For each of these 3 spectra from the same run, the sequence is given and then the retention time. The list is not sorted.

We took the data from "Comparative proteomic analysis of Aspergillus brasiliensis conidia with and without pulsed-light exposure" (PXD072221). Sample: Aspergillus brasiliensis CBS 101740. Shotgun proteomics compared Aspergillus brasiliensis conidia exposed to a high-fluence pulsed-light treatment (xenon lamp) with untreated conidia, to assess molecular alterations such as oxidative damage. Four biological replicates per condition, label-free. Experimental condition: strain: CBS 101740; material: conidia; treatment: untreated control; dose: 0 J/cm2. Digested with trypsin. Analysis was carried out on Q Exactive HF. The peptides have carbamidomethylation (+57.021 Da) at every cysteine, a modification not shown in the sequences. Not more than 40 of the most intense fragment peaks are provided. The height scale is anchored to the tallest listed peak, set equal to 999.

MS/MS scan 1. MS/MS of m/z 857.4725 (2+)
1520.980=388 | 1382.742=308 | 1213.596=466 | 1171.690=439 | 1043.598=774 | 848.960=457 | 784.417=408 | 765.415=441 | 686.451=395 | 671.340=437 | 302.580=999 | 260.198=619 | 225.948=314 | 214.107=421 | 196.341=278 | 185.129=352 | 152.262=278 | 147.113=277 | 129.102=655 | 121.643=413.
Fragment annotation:
129.10	y1-18
147.11	y1
185.13	b2
260.20	y2
671.34	b6
686.45	y6
765.42	y13^2+
784.42	b14^2+
848.96	precursor-17^2+
1043.60	y9
1171.69	y10
1213.60	b11
Possible peptides:
1) LANDEKDLEGKQLLK [confident]
Retention time: 26.1 min

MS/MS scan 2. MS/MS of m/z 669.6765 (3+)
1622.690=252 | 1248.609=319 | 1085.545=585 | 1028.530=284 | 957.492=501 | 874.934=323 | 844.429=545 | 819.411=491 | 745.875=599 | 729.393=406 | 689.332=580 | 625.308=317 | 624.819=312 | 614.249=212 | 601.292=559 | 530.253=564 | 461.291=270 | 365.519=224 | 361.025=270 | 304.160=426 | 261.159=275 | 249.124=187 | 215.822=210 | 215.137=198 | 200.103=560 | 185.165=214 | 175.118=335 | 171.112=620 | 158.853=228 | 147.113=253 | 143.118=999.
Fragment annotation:
143.12	a2
171.11	b2
175.12	y1
200.10	int. AQ
261.16	int. FL
304.16	y2
530.25	y4
601.29	y5
624.82	y11^2+
689.33	y12^2+
729.39	y6
745.88	y13^2+
819.41	y14^2+
874.93	y15-17^2+
957.49	y8
1028.53	y9
1085.55	y10
1248.61	y11
Possible peptides:
1) GLAQFLEYGAIDKAPEER [confident]
Retention time: 66.0 min

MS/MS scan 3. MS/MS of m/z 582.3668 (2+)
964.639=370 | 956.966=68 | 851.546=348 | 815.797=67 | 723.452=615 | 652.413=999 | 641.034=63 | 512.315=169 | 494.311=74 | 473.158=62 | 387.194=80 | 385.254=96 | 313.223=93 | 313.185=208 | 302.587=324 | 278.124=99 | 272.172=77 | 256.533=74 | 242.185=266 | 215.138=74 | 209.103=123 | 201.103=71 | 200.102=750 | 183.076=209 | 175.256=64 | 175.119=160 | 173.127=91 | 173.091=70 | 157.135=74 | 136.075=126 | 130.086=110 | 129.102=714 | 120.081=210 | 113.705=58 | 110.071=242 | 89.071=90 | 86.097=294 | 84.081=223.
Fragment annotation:
84.08	imm. K-17
86.10	imm. L/I
175.12	y1
183.08	b2-17
200.10	b2
201.10	b2 iso1
242.19	int. LK
272.17	y2
313.19	b3
313.22	int. LKA
385.25	y3
494.31	b5-18
512.32	b5
652.41	y6
723.45	y7
851.55	y8
964.64	y9
Possible peptides:
1) AQLKAPGILPR [confident]
Retention time: 32.5 min